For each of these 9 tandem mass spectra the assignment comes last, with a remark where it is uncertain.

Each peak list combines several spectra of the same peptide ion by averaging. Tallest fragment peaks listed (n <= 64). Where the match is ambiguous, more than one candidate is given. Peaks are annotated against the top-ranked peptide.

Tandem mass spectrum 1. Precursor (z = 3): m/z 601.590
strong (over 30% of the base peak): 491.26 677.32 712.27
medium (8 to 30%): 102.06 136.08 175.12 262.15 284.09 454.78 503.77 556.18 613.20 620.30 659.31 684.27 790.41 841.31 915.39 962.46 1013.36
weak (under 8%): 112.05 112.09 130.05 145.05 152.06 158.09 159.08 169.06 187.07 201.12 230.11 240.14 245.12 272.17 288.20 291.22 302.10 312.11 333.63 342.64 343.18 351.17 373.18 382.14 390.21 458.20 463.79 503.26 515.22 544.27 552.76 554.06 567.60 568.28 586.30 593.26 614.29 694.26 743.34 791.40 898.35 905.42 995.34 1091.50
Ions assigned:
175.12: y1 +R
262.15: y2 +S
390.21: y3 +Q
491.26: y4 +T
620.30: y5 +E
677.32: y6 +G
790.41: y7 +L
962.46: y9 +GD
1091.50: y10 +E
312.11: b1 +[+144.1021]-S[+79.9663]
556.18: b3 +ED
613.20: b4 +G
712.27: b5 +V
841.31: b6 +E
1013.36: b8 +GD
158.09: y1-NH3
245.12: y2-NH3
373.18: y3-NH3
659.31: y6-H2O
343.18: b2-H3PO4
458.20: b3-H3PO4
515.22: b4-H3PO4
614.29: b5-H3PO4
694.26: b5-H2O
743.34: b6-H3PO4
915.39: b8-H3PO4
995.34: b8-H2O
684.27: a5
159.08: internal-EG-CO
169.06: internal-EG-H2O
187.07: internal-EG
230.11: internal-TQ
284.09: internal-EDG-H2O
302.10: internal-EDG
102.06: E immonium
112.09: R-NH3 immonium
791.40: y7 M+1
Potential peptides: {"[+144.1021]-S[+79.9663]EDGVEGDLGETQSR": "confident, 99%"}

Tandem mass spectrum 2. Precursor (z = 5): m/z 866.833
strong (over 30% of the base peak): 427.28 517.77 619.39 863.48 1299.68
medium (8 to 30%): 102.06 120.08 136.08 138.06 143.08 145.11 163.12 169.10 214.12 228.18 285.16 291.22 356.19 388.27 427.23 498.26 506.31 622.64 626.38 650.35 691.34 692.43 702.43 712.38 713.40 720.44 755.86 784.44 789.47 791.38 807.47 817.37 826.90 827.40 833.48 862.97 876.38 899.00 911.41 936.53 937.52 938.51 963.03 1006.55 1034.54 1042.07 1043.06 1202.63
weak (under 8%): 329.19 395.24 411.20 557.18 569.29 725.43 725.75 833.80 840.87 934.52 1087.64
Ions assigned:
329.19: y3 +PGR
712.38: y8
1034.54: y11 +PPQ
517.77: y11^2
1202.63: y13 +PA
1299.68: y14 +P
650.35: y14^2
863.48: y17^2 +PGK[+144.1021]
899.00: y18^2 +A
934.52: y19^2 +A
963.03: y20^2 +G
1006.55: y21^2 +S
1042.07: y22^2 +A
506.31: b3 +[+144.1021]-ITF
619.39: b4 +I
720.44: b5 +T
807.47: b6 +S
702.43: b5-H2O
789.47: b6-H2O
936.53: b7-H2O
143.08: internal-AA
169.10: internal-AP
214.12: internal-AAA
285.16: internal-AAAA
427.28: internal-PGK[+144.1021]
692.43: internal-PGK[+144.1021]PPA
102.06: E immonium
120.08: F immonium
145.11: intact tag
Potential peptides: {"[+144.1021]-ITFITSFGGS[+79.9663]DEEAAAAAAAAAASGAAPGK[+144.1021]PPAPPQTGGPAPGR": "possible, 60%", "[+144.1021]-ITFITS[+79.9663]FGGSDEEAAAAAAAAAASGAAPGK[+144.1021]PPAPPQTGGPAPGR": "unlikely, 30%"}

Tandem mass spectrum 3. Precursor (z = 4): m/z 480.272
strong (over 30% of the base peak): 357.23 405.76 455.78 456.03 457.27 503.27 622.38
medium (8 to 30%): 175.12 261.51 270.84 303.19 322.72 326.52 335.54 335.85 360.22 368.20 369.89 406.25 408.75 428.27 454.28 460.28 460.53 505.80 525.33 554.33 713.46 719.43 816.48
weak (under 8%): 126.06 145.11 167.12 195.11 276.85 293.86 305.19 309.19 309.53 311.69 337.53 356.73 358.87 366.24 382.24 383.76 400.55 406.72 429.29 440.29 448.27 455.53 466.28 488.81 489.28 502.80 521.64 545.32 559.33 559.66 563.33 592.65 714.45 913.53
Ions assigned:
175.12: y1 +R
428.27: y3 +PR
525.33: y4 +P
622.38: y5 +P
311.69: y5^2
719.43: y6 +P
360.22: y6^2
816.48: y7 +P
408.75: y7^2
913.53: y8 +P
457.27: y8^2
305.19: y8^3
505.80: y9^2 +P
337.53: y9^3
554.33: y10^2 +P
369.89: y10^3
322.72: b4^2
503.27: b7^2 +S[+79.9663]PP
713.46: b5-H3PO4
357.23: b5-H3PO4^2
405.76: b6-H3PO4^2
454.28: b7-H3PO4^2
502.80: b8-H3PO4^2
455.78: parent-H3PO4^4
167.12: internal-PP-CO
195.11: internal-PP
448.27: internal-PPPR
545.32: internal-PPPPR
145.11: intact tag
406.25: b6-H3PO4^2 M+1
429.29: y3 M+1
456.03: parent-H3PO4^4 M+1
714.45: b5-H3PO4 M+1
Potential peptides: {"[+144.1021]-IGGK[+144.1021]S[+79.9663]PPPPPPPPRR": "confident, 99%"}

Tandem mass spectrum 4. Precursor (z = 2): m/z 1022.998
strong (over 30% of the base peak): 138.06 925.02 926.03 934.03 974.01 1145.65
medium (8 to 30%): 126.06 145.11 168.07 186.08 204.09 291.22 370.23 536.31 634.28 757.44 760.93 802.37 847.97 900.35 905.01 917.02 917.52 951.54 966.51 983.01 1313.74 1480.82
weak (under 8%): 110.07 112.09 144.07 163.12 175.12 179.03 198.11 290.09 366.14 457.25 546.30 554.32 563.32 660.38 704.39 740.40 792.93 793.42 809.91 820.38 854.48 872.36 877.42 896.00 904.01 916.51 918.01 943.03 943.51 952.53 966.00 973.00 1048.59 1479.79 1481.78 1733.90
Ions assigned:
175.12: y1 +R
563.32: y5
660.38: y6 +P
757.44: y7 +P
854.48: y8 +P
951.54: y9 +P
1048.59: y10 +P
1145.65: y11 +P
1313.74: y13 +PA
900.35: b6
546.30: y5-NH3
740.40: y7-NH3
1479.79: y15-H3PO4
370.23: b2-H3PO4
634.28: b4-H3PO4
802.37: b6-H3PO4
1481.78: b13-H3PO4
872.36: a6
974.01: parent-H3PO4^2
112.09: R-NH3 immonium
145.11: intact tag
952.53: y9 M+1
Potential peptides: {"[+144.1021]-RS[+79.9663]PS[+79.9663]PAPPPPPPPPPPR": "confident, 99%"}

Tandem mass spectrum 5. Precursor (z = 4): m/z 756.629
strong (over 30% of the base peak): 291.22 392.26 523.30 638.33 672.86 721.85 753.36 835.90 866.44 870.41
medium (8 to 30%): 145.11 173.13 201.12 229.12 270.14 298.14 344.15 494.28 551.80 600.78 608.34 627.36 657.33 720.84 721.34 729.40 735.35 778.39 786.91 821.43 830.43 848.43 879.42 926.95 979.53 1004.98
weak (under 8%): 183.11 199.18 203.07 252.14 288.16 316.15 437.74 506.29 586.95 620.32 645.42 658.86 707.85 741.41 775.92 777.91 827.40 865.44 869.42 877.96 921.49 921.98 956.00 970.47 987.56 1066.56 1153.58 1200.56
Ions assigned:
291.22: y1 +K[+144.1021]
392.26: y2 +T
523.30: y3 +M
638.33: y4 +D
753.36: y5 +D
866.44: y6 +L
979.53: y7 +L
1066.56: y8 +S
1153.58: y9 +S
645.42: b3 +[+144.1021]-EK[+144.1021]V
1200.56: b7
600.78: b7^2
657.33: b8^2 +L
721.85: b9^2 +E
778.39: b10^2 +I
835.90: b11^2 +D
879.42: b12^2 +S
620.32: y4-H2O
735.35: y5-H2O
848.43: y6-H2O
437.74: b5-H3PO4^2
987.56: b6-H3PO4
494.28: b6-H3PO4^2
551.80: b7-H3PO4^2
608.34: b8-H3PO4^2
672.86: b9-H3PO4^2
729.40: b10-H3PO4^2
786.91: b11-H3PO4^2
830.43: b12-H3PO4^2
870.41: b12-H2O^2
926.95: b13-H2O^2
970.47: b14-H2O^2
173.13: internal-SL-CO
183.11: internal-SL-H2O
201.12: internal-SL
203.07: internal-DS
229.12: internal-ID
270.14: internal-SLS-H2O
288.16: internal-SLS
298.14: internal-IDS-H2O
316.15: internal-IDS
344.15: internal-LDD
145.11: intact tag
Potential peptides: {"[+144.1021]-EK[+144.1021]VC[+57.0215]S[+79.9663]IDLEIDSLSSLLDDMTK[+144.1021]": "probable, 95%"}

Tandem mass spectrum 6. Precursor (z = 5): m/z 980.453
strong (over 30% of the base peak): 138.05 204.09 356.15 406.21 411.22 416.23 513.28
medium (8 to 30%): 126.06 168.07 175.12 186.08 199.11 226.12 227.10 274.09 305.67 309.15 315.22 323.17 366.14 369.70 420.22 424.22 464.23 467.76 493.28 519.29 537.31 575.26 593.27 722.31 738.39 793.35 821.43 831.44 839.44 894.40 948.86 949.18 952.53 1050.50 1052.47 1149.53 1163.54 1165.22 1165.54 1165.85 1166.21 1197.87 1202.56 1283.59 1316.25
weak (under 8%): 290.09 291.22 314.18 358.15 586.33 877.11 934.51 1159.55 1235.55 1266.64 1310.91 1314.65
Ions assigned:
175.12: y1 +R
464.23: y4 +AMS
593.27: y5 +E
722.31: y6 +E
793.35: y7 +A
894.40: y8 +T
1052.47: y10 +GT
1149.53: y11 +P
575.26: y11^2
1050.50: y20^2
1163.54: y22^2 +PE
1197.87: y33^3
1316.25: y36^3 +PEE
416.23: b3 +[+144.1021]-VGD
513.28: b4 +P
738.39: b6 +PQ
839.44: b7 +T
952.53: b8 +L
1165.54: b30^3
1202.56: y12-H2O
821.43: b7-H2O
934.51: b8-H2O
226.12: internal-APG
323.17: internal-PPQ
356.15: internal-PEE
358.15: internal-EPM
424.22: internal-PPQT
537.31: internal-PPQTL
Potential peptides: {"[+144.1021]-VGDPPQTLPEEPMEVQGAERTS[+79.9663]PEPQRENASPAPGTTAEEAMSR": "likely, 80%", "[+144.1021]-VGDPPQTLPEEPMEVQGAERTSPEPQRENAS[+79.9663]PAPGTTAEEAMSR": "unlikely, 5%"}

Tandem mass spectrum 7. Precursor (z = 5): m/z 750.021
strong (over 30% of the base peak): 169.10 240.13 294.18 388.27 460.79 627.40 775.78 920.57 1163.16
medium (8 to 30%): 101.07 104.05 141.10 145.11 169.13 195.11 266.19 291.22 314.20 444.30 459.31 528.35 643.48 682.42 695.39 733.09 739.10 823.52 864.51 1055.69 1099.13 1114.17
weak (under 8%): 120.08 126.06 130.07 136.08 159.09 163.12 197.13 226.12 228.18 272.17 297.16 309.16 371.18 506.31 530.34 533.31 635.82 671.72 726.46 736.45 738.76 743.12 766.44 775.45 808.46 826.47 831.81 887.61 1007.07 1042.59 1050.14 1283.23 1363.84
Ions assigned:
291.22: y1 +K[+144.1021]
388.27: y2 +P
459.31: y3 +A
530.34: y4 +A
627.40: y5 +P
314.20: y5^2
823.52: y7 +PV
920.57: y8 +P
460.79: y8^2
643.48: b3 +[+144.1021]-IIK[+144.1021]
444.30: b5^2 +PF
1055.69: b7 +PA
528.35: b7^2
1007.07: b15^2
671.72: b15^3
1042.59: b16^2 +A
695.39: b16^3
1099.13: b17^2 +L
733.09: b17^3
1163.16: b18^2 +Q
775.78: b18^3
831.81: b20^3 +PA
1363.84: b10-H3PO4
682.42: b10-H3PO4^2
1050.14: b17-H3PO4^2
1114.17: b18-H3PO4^2
141.10: internal-PA-CO
169.10: internal-PA
169.13: internal-PV-CO
195.11: internal-PP
197.13: internal-PV
226.12: internal-PQ
240.13: internal-PAA
294.18: internal-PPV
297.16: internal-APQ
371.18: internal-PAAM
533.31: internal-PPVPAA
101.07: Q immonium
104.05: M immonium
120.08: F immonium
145.11: intact tag
Potential peptides: {"[+144.1021]-IIK[+144.1021]PFPAPQT[+79.9663]PGRLQALQPAAMMPPVPAAPK[+144.1021]": "confident, 99%"}

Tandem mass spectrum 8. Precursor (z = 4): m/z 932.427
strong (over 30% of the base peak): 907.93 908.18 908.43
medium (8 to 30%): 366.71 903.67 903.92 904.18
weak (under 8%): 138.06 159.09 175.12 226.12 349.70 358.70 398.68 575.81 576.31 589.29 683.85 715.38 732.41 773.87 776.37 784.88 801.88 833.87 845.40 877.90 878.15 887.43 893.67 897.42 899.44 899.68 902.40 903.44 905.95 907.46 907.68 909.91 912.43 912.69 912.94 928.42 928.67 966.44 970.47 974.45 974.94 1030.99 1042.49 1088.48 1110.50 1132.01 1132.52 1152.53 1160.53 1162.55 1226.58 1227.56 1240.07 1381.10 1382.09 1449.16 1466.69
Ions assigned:
175.12: y1 +R
732.41: y7
366.71: y7^2
589.29: y11^2
801.88: y16^2
845.40: y17^2 +S
909.91: y18^2 +E
974.45: y19^2 +E
1030.99: y20^2 +L
1088.48: y21^2 +D
1132.01: y22^2 +S
1240.07: y24^2 +SE
1381.10: y27^2 +GPQ
398.68: b5^2
966.44: b7 +VA
776.37: b13^2
833.87: b14^2 +D
715.38: y7-NH3
887.43: y9-NH3
1160.53: y11-NH3
349.70: b5-H3PO4^2
575.81: b10-H3PO4^2
683.85: b12-H3PO4^2
784.88: b14-H3PO4^2
905.95: b16-H3PO4^2
970.47: b17-H3PO4^2
1042.49: b19-H3PO4^2
1226.58: b23-H3PO4^2
1449.16: b27-H3PO4^2
907.93: parent-H3PO4^4
226.12: internal-AGP
159.09: W immonium
576.31: b10-H3PO4^2 M+1
908.18: parent-H3PO4^4 M+1
908.43: parent-H3PO4^4 M+2
974.94: y19^2 M+1
1132.52: y22^2 M+1
Potential peptides: {"[+144.1021]-RGS[+79.9663]RDVAGPQSESDLEESGPAAEWSGDGSGSLRR": "probable, 85%"}

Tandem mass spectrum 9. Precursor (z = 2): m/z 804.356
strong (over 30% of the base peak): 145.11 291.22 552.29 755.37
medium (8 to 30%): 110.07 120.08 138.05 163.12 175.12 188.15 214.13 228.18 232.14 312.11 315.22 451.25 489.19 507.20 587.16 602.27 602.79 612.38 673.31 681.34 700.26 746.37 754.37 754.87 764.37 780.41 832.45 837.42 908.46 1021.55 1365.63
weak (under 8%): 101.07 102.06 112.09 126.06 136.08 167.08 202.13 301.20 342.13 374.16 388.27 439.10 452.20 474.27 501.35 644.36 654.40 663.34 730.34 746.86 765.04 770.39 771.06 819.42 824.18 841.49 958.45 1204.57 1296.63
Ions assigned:
291.22: y1 +K[+144.1021]
451.25: y2 +C[+57.0215]
552.29: y3 +T
681.34: y4 +E
780.41: y5 +V
837.42: y6 +G
908.46: y7 +A
1021.55: y8 +L
1296.63: y10 +C[+57.0215]D
312.11: b1 +[+144.1021]-S[+79.9663]
587.16: b3 +C[+57.0215]D
700.26: b4 +L
663.34: y4-H2O
819.42: y6-H2O
374.16: b2-H3PO4
489.19: b3-H3PO4
602.27: b4-H3PO4
673.31: b5-H3PO4
730.34: b6-H3PO4
958.45: b8-H3PO4
755.37: parent-H3PO4^2
102.06: E immonium
145.11: intact tag
Potential peptides: {"[+144.1021]-S[+79.9663]C[+57.0215]DLAGVETC[+57.0215]K[+144.1021]": "confident, 99%"}

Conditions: The sample comes from Mus musculus. MS/MS fragmentation: HCD.